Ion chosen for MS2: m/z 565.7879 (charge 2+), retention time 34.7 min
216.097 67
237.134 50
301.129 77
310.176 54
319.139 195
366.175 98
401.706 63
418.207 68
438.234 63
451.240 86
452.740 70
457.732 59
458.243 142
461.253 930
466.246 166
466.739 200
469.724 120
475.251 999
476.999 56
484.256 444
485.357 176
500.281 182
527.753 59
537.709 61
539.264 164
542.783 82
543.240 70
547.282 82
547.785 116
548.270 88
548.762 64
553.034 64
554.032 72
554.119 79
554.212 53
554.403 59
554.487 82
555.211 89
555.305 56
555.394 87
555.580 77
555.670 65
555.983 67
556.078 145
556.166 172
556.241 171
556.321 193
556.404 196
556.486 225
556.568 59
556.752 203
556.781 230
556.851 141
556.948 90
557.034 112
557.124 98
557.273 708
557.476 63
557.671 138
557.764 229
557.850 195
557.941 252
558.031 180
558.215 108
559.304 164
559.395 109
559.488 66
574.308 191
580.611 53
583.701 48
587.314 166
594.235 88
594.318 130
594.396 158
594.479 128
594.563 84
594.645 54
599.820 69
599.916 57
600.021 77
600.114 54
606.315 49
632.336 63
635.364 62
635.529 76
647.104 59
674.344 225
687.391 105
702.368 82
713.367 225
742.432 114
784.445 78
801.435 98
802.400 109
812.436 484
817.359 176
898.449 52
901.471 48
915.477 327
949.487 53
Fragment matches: {"y2": 319.139, "y3": 418.207, "y4": 574.308, "y5": 687.391, "y6": 801.435, "y7": 915.477, "y7^2": 458.243, "b2": 216.097, "b6": 713.367, "b7": 812.436, "b8": 949.487, "b8^2": 475.251, "y2-H2O": 301.129, "y7-NH3": 898.449, "b8-H2O^2": 466.246, "b8-NH3^2": 466.739, "a7": 784.445, "p-H2O^2": 556.781}
Plausible peptides:
#1 SQNNLRVHY [99%]
Elemental formula: C48H75N17O15 | Explained intensity: 27% | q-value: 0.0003 | Source protein: Ran-binding protein 9 (RANBP9, Q96S59) | Measured neutral mass: 1129.561 Da

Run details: The analysed material came from Homo sapiens. Experimental condition: material: tumor tissue; clinical group: clear cell renal cell carcinoma; extract: HLA class I peptides (W6/32 immunoprecipitation). Keep in mind that nobody digested this sample with a protease before measuring it. Spectra from LTQ Orbitrap, fragmentation method CID.